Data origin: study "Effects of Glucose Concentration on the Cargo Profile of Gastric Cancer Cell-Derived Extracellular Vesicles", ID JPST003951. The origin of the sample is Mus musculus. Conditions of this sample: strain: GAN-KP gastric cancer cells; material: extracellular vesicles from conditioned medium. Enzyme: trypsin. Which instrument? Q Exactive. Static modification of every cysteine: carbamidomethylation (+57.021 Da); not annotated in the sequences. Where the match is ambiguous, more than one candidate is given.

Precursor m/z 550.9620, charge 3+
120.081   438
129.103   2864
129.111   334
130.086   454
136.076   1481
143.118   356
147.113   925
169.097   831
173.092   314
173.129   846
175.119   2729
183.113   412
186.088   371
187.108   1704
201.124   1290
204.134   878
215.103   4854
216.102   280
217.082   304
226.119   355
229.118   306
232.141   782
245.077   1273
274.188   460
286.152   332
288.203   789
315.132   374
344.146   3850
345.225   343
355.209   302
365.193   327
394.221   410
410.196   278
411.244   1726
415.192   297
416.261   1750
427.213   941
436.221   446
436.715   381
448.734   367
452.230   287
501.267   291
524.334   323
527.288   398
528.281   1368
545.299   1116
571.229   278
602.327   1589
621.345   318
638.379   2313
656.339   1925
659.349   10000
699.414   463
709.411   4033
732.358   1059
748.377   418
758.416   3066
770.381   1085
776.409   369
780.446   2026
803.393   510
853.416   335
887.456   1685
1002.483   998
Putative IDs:
1. ERELQNTAANLHVR - almost certain
Modifications: none
Calculated monoisotopic mass: 1649.8598 Da
Precursor error: +2.7 ppm
Cleavages seen: 12 of 13
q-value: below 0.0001
Measured neutral mass: 1649.864 Da
Order taken from the database: E1-R2
Fragment annotation:
709.411: y6
175.119: y1
638.379: y5
780.446: y7
656.339: b5
411.244: y3
528.281: b4
770.381: b6
427.213: b7-H2O²⁺
274.188: y2
436.221: b7²⁺
394.221: y3-NH3
853.416: b7-H2O
286.152: b2
365.193: int NLH
524.334: y4
621.345: y5-NH3
355.209: y6²⁺
415.192: b3